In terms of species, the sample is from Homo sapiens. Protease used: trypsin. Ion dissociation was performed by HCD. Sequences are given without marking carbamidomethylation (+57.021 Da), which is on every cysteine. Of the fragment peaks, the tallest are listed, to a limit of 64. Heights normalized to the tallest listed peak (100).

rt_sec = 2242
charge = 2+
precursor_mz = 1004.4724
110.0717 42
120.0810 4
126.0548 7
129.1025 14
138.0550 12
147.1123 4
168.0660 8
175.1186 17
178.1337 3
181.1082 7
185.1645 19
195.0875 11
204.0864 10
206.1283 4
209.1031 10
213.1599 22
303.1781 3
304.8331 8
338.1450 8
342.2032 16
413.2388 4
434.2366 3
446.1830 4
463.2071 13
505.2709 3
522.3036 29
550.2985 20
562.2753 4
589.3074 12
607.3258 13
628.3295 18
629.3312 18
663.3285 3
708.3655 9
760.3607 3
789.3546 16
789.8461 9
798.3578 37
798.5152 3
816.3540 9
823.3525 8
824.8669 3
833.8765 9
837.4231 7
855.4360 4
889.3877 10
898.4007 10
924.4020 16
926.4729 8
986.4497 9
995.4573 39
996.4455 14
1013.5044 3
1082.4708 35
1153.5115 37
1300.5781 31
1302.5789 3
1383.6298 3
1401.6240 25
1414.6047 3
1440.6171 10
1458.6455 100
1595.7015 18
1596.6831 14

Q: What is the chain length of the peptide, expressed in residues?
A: It has 18 residues.

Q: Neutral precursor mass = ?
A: 2006.930 Da, from (m/z − 1.00728) × 2.

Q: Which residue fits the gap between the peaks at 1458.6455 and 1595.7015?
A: The two peaks differ by 137.0560; this matches histidine (H), residue mass 137.0589.

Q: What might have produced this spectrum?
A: LVEAHGTFASATCTVCQR (99%)

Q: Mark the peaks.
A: 1458.6455 = y13, 110.0717 = imm. H, 1153.5115 = y10, 798.3578 = y14++, 1082.4708 = y9, 1300.5781 = y11, 522.3036 = a5, 1401.6240 = y12, 213.1599 = b2, 550.2985 = b5, 185.1645 = a2, 1595.7015 = y14, 175.1186 = y1, 924.4020 = y7, 342.2032 = b3, 789.3546 = y14-H2O++, 463.2071 = y3, 607.3258 = b6, 589.3074 = b6-H2O, 195.0875 = int(HG), 889.3877 = y16-H2O++, 209.1031 = int(AH), 898.4007 = y16++, 833.8765 = y15++, 708.3655 = b7, 789.8461 = y14-NH3++, 823.3525 = y6, 338.1450 = int(EAH), 926.4729 = b9, 837.4231 = b8-H2O, 181.1082 = int(AH-CO), 413.2388 = b4, 562.2753 = y4, 855.4360 = b8, 446.1830 = y3-NH3, 120.0810 = imm. F, 824.8669 = y15-H2O++, 303.1781 = y2, 663.3285 = y5, 1013.5044 = b10, 1383.6298 = y12-H2O

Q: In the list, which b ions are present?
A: b2, b3, b4, b5, b6, b7, b8, b9 and b10.

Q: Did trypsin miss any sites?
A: None present.